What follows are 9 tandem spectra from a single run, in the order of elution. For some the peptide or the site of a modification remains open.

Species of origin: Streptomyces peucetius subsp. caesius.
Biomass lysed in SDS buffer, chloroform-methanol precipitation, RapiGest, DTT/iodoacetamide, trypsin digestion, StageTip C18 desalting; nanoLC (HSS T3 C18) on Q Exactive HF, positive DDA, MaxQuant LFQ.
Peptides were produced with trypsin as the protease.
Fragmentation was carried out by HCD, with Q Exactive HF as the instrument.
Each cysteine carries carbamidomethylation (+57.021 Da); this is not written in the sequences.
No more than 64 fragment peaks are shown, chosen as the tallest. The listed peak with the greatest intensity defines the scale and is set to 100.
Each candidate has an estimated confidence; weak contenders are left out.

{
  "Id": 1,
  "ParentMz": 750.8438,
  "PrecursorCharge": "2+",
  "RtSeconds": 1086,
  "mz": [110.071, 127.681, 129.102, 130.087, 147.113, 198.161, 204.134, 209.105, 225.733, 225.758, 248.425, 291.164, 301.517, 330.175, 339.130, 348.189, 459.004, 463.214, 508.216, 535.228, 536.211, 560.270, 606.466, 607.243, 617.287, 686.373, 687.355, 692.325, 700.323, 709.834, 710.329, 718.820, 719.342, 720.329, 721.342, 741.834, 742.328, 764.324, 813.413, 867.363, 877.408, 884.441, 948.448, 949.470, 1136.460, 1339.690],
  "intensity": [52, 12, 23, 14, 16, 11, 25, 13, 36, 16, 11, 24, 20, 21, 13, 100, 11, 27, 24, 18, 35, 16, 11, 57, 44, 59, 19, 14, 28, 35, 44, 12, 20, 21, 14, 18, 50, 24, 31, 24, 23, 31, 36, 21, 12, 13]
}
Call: unknown
Measured neutral mass: 1499.673 Da

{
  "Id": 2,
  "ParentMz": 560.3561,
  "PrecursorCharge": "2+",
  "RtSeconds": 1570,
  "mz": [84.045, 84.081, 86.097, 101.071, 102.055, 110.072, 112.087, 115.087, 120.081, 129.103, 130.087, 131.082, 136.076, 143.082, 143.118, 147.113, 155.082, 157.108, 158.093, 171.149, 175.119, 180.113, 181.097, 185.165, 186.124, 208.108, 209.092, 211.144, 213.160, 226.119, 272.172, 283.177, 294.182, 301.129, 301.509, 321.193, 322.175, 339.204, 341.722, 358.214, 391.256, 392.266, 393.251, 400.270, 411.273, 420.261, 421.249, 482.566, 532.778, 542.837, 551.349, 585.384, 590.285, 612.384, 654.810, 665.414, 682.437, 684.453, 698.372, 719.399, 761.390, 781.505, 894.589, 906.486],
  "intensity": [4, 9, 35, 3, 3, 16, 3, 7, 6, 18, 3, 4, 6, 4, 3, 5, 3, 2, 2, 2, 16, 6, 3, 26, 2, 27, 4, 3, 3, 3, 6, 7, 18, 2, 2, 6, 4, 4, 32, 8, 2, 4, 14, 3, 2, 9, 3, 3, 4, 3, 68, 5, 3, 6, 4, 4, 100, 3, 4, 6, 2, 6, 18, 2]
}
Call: not identified
Measured neutral mass: 1118.698 Da

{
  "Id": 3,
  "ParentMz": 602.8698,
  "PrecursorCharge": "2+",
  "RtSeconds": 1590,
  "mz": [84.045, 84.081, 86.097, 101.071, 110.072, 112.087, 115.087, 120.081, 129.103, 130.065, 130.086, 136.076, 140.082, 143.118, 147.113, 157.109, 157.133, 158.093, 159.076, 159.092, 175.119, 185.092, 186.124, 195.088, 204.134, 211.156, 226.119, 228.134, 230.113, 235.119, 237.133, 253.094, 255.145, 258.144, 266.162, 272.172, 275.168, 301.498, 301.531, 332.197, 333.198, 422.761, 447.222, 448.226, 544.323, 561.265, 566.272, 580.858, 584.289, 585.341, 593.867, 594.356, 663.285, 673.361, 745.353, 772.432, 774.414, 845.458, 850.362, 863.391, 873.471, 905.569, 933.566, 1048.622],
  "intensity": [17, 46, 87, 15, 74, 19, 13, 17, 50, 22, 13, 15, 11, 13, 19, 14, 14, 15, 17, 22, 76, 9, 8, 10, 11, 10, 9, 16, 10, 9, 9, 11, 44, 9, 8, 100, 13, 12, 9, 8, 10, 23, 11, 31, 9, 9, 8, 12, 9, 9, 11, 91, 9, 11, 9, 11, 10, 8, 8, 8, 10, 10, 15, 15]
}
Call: RVGVHLVTAPR, 55%
Measured neutral mass: 1203.725 Da
Peak assignments:
mz,ion
175.12,y1+
272.17,y2+
1048.62,y10+
275.17,b5++
933.57,b9+
157.11,y1-H2O+
158.09,y1-NH3+
255.15,y2-NH3+
266.16,b5-H2O++
422.76,b8-H2O++
905.57,a9+
593.87,prec-H2O++
594.36,prec-NH3++
237.13,internal VH
86.10,Imm-L/I
110.07,Imm-H
112.09,Imm-R-NH3

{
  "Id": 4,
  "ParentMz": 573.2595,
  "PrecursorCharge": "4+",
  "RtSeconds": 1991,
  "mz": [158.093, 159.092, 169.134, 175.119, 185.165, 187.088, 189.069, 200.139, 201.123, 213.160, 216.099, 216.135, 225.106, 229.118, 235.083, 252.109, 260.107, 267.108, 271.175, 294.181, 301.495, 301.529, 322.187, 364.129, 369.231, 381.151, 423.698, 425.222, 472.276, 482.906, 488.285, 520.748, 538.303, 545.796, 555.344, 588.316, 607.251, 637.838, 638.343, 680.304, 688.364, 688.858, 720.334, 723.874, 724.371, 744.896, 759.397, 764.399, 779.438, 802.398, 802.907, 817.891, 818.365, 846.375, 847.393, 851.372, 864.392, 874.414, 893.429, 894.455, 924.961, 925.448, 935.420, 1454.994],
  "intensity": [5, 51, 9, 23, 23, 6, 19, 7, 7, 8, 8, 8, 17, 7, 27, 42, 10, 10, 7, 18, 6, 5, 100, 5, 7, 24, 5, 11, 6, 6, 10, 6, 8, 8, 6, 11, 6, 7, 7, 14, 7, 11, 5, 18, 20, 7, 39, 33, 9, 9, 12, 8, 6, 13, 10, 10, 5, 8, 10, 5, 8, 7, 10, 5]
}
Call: no confident match
Measured neutral mass: 2289.009 Da
Seems to contain ions of: NHEPEIMFK, charge 2, m/z 572.78; its peaks: b2+ 252.11, y2+ 294.18, b3+ 381.15, y3+ 425.22, y4+ 538.30, b5+ 607.25, b6+ 720.33, y6+ 764.40, b7+ 851.37

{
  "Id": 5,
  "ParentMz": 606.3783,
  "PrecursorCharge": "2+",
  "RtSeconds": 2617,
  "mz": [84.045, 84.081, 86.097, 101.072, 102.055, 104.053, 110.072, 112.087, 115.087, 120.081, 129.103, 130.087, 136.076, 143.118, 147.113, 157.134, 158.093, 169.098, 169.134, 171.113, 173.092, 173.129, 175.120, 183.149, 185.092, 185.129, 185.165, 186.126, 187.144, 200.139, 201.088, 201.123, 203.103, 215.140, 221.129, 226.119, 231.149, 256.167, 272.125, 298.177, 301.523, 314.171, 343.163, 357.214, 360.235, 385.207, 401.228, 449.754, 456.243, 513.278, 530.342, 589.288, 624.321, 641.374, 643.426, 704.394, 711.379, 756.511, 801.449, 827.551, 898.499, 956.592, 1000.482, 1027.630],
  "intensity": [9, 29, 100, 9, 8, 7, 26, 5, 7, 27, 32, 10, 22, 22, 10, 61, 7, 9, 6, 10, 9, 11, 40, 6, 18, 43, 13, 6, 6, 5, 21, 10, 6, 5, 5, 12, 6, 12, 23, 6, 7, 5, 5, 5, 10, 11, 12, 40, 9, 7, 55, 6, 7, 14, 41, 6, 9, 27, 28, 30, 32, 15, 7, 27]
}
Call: no peptide assigned
Measured neutral mass: 1210.742 Da

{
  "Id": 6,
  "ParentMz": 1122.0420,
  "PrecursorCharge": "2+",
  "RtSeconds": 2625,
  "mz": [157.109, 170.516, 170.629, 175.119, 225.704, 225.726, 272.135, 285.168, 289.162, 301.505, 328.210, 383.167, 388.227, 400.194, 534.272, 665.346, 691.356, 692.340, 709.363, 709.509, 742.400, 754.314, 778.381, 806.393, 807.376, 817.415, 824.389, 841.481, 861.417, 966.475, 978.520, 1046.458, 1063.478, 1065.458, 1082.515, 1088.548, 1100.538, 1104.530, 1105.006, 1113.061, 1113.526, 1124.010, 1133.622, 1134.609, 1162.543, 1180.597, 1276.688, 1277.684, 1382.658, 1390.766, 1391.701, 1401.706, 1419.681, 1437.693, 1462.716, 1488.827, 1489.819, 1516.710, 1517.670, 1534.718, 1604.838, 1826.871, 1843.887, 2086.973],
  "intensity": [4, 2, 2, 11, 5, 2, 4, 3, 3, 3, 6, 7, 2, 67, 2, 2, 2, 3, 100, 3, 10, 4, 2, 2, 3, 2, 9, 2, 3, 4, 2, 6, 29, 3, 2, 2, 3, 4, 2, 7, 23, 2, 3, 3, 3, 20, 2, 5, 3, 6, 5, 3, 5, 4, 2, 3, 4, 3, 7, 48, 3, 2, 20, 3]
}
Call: unknown
Measured neutral mass: 2242.069 Da

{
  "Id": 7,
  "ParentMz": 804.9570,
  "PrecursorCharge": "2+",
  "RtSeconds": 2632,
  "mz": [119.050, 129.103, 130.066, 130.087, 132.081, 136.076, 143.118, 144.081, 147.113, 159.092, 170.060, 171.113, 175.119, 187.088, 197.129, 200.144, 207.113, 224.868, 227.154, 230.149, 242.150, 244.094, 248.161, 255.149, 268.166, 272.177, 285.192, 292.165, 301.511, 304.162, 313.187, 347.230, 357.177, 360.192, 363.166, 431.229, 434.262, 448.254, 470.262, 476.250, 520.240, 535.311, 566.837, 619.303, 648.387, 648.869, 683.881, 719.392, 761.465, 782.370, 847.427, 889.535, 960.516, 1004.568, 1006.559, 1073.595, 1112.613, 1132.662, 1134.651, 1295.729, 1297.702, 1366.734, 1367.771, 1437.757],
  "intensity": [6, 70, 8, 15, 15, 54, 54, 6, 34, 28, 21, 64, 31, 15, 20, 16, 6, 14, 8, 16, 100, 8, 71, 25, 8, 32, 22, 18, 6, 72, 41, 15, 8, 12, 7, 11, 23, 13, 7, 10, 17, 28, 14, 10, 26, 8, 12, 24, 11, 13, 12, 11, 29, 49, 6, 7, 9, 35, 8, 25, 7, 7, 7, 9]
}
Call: GLAAYKDQILTSVTK as its M+1 isotope, 90%
Formula: C72H122N18O23
Calculated mass: 1606.8930 Da
Measured neutral mass: 1607.899 Da (M+1 peak)
Peak assignments:
mz,ion
147.11,y1+
248.16,y2+
347.23,y3+
434.26,y4+
535.31,y5+
648.39,y6+
761.47,y7+
889.54,y8+
1004.57,y9+
1132.66,y10+
566.84,y10++
1295.73,y11+
1366.73,y12+
683.88,y12++
719.39,y13++
171.11,b2+
242.15,b3+
313.19,b4+
476.25,b5+
360.19,b7++
847.43,b8+
960.52,b9+
1073.60,b10+
129.10,y1-H2O+
130.09,y1-NH3+
230.15,y2-H2O+
143.12,a2+
285.19,a4+
448.25,a5+
244.09,internal DQ
292.17,internal YK
357.18,internal DQI
470.26,internal DQIL
136.08,Imm-Y

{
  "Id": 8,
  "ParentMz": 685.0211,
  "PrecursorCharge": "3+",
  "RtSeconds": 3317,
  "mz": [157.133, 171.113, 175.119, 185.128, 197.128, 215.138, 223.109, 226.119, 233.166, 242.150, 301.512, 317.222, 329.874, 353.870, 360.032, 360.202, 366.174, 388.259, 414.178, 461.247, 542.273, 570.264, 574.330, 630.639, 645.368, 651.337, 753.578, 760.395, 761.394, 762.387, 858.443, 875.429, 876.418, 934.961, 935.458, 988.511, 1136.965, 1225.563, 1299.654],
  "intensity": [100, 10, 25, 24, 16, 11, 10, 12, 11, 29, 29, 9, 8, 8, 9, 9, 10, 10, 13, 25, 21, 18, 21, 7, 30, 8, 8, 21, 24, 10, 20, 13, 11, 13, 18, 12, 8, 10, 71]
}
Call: unknown
Measured neutral mass: 2052.041 Da

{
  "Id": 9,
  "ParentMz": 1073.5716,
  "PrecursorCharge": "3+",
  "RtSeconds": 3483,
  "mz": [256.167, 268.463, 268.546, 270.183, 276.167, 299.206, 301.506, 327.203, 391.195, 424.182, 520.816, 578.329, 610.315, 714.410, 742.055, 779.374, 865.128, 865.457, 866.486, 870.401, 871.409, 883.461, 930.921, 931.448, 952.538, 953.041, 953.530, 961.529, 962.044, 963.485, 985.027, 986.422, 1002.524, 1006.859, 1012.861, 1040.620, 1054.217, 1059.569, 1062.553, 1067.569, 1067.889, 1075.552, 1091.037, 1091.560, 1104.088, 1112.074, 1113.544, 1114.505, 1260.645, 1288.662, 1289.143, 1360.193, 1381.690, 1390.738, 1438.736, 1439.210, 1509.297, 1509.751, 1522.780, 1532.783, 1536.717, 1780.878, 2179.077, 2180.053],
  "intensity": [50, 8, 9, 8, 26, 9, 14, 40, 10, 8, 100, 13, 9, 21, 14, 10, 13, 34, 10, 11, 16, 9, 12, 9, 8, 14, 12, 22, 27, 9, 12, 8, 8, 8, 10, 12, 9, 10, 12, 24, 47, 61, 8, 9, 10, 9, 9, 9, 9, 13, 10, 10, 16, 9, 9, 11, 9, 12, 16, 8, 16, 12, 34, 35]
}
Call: AIAALGEGLAEGEDRNVLFHDAVRPLLSER, 90%
Formula: C140H228N42O45
Calculated mass: 3217.6844 Da
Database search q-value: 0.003
Protein: 2-C-methyl-D-erythritol 4-phosphate cytidylyltransferase (ispD, A0ABY6I547)
Organism: Streptomyces peucetius
Measured neutral mass: 3217.693 Da
Peak assignments:
mz,ion
391.20,y3+
714.41,y6+
1040.62,y9+
520.82,y9++
578.33,y10++
961.53,y16++
1112.07,y19++
256.17,b3+
327.20,b4+
2179.08,b21+
1522.78,b29++
952.54,y16-H2O++
953.04,y16-NH3++
1288.66,y23-NH3++
1381.69,y25-NH3++
1509.30,y28-NH3++
299.21,a4+
1067.57,prec-H2O+++
1067.89,prec-NH3+++